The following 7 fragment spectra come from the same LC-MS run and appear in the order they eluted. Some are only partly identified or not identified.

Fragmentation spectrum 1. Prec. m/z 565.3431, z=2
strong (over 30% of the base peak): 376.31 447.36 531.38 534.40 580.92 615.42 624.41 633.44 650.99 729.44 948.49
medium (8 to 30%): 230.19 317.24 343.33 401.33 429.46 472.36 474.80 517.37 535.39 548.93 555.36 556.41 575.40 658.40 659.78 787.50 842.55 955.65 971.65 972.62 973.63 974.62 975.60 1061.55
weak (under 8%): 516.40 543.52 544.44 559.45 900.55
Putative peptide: (tmt)-LEQELLR
Estimated confidence: speculative
Runners-up: (tmt)-LEQEIIR (speculative); (tmt)-LEEQILR (speculative)
Measured neutral mass: 1128.672 Da
Assigned peaks for the first candidate: 401.33 -> y3; 658.40 -> y5; 787.50 -> y6; 343.33 -> b1; 472.36 -> b2; 729.44 -> b4; 842.55 -> b5; 955.65 -> b6; 556.41 -> parent-H2O(2+)

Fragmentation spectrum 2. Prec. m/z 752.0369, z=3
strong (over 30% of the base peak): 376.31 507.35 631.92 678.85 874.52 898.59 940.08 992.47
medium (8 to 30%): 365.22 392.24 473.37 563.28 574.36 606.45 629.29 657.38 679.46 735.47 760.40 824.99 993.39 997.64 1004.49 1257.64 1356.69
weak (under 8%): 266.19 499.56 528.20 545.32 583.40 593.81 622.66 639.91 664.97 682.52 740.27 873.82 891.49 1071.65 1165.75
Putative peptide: (tmt)-M(ox)DAPDGC(cam)PPAVYEVMK(tmt)
Estimated confidence: firm
Bonds covered: 11 of 15; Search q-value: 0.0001; Measured neutral mass: 2253.089 Da
Assigned peaks: 376.31 -> y1; 507.35 -> y2; 606.45 -> y3; 735.47 -> y4; 898.59 -> y5; 997.64 -> y6; 499.56 -> y6(2+); 1165.75 -> y8; 583.40 -> y8(2+); 631.92 -> y9(2+); 740.27 -> y11(2+); 563.28 -> b3; 992.47 -> b7; 593.81 -> b9(2+); 1257.64 -> b10; 629.29 -> b10(2+); 1356.69 -> b11; 678.85 -> b11(2+); 760.40 -> b12(2+); 824.99 -> b13(2+); 874.52 -> b14(2+); 574.36 -> y8-H2O(2+); 1071.65 -> b8-H2O; 993.39 -> b7+i

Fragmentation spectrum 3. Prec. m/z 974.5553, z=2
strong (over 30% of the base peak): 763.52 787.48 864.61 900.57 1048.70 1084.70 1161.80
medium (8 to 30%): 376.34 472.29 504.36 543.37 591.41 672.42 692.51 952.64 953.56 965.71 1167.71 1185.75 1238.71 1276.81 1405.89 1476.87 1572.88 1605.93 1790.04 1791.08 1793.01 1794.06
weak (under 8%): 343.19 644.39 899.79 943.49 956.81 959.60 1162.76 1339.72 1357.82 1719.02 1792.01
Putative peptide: (tmt)-LEAEDIALTATSQK(tmt)
Estimated confidence: firm
Bonds covered: 12 of 13; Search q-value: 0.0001; Measured neutral mass: 1947.096 Da
Assigned peaks: 376.34 -> y1; 504.36 -> y2; 591.41 -> y3; 692.51 -> y4; 763.52 -> y5; 864.61 -> y6; 1048.70 -> y8; 1161.80 -> y9; 1276.81 -> y10; 1405.89 -> y11; 1476.87 -> y12; 1605.93 -> y13; 343.19 -> b1; 472.29 -> b2; 543.37 -> b3; 672.42 -> b4; 787.48 -> b5; 900.57 -> b6; 1084.70 -> b8; 1185.75 -> b9; 1357.82 -> b11; 1572.88 -> b13; 959.60 -> y7-H2O; 1167.71 -> b9-H2O; 1238.71 -> b10-H2O; 1339.72 -> b11-H2O; 644.39 -> a4; 943.49 -> a7; 965.71 -> parent-H2O(2+); 1162.76 -> y9+i

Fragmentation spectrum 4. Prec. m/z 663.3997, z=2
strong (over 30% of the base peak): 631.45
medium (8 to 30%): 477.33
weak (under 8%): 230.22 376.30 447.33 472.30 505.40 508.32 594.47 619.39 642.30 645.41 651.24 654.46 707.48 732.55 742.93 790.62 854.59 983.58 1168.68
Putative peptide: (tmt)-LEM(ox)IFAK(tmt)
Estimated confidence: good
Bonds covered: 5 of 6; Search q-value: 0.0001; Measured neutral mass: 1324.785 Da
Assigned peaks: 376.30 -> y1; 447.33 -> y2; 594.47 -> y3; 472.30 -> b2; 619.39 -> b3; 654.46 -> parent-H2O(2+)

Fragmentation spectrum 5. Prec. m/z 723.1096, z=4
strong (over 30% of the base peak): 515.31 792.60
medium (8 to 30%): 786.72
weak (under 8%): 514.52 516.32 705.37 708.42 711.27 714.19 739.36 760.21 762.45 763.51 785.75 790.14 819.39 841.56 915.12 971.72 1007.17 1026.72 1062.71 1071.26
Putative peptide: (tmt)-GLDPHQALFGTSGEHFNLFSGGSER
Estimated confidence: good
Bonds covered: 6 of 24; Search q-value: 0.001; Measured neutral mass: 2888.409 Da
Assigned peaks: 841.56 -> y16(2+); 915.12 -> y17(2+); 971.72 -> y18(2+); 1007.17 -> y19(2+); 1071.26 -> y20(2+); 792.60 -> y22(3+); 515.31 -> b3; 786.72 -> y22-H2O(3+) or y22-NH3(3+); 516.32 -> b3+i

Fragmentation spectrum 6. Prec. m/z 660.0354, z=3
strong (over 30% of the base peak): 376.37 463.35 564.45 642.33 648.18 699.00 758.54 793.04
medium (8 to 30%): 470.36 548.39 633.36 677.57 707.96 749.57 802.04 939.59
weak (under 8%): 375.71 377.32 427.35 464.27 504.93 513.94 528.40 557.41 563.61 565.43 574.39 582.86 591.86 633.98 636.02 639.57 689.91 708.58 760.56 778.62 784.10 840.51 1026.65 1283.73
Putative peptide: (tmt)-TTFFNVSSSTLTSK(tmt)
Estimated confidence: firm
Bonds covered: 9 of 13; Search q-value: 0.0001; Measured neutral mass: 1977.084 Da
Assigned peaks: 376.37 -> y1; 463.35 -> y2; 564.45 -> y3; 677.57 -> y4; 778.62 -> y5; 840.51 -> b5; 939.59 -> b6; 470.36 -> b6(2+); 1026.65 -> b7; 513.94 -> b7(2+); 557.41 -> b8(2+); 707.96 -> b11(2+); 758.54 -> b12(2+); 802.04 -> b13(2+); 760.56 -> y5-H2O; 504.93 -> b7-H2O(2+); 548.39 -> b8-H2O(2+); 591.86 -> b9-H2O(2+); 1283.73 -> b10-H2O; 642.33 -> b10-H2O(2+); 699.00 -> b11-H2O(2+); 749.57 -> b12-H2O(2+); 793.04 -> b13-H2O(2+); 377.32 -> y1+i; 464.27 -> y2+i; 565.43 -> y3+i

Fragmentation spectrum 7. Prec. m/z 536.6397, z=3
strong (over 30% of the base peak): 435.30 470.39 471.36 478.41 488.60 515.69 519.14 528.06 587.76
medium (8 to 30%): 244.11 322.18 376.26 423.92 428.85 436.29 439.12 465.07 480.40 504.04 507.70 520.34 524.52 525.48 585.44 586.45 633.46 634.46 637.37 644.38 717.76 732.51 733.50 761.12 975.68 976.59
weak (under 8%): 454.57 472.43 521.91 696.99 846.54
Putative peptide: (tmt)-ELLFNEVVIM(ox)R
Estimated confidence: good
Bonds covered: 7 of 10; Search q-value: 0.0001; Measured neutral mass: 1606.897 Da
Assigned peaks: 322.18 -> y2; 435.30 -> y3; 633.46 -> y5; 439.12 -> y7(2+); 585.44 -> b3; 732.51 -> b4; 846.54 -> b5; 423.92 -> b5(2+); 975.68 -> b6; 488.60 -> b6(2+); 587.76 -> b8(2+); 644.38 -> b9(2+); 717.76 -> b10(2+); 436.29 -> y3+i

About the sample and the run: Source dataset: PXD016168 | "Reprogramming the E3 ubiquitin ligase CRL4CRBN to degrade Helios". Sample: Homo sapiens. The sample was digested using trypsin. Data were collected with CID fragmentation on Orbitrap Fusion Lumos. The fragment scans are low resolution (about ±0.5 m/z).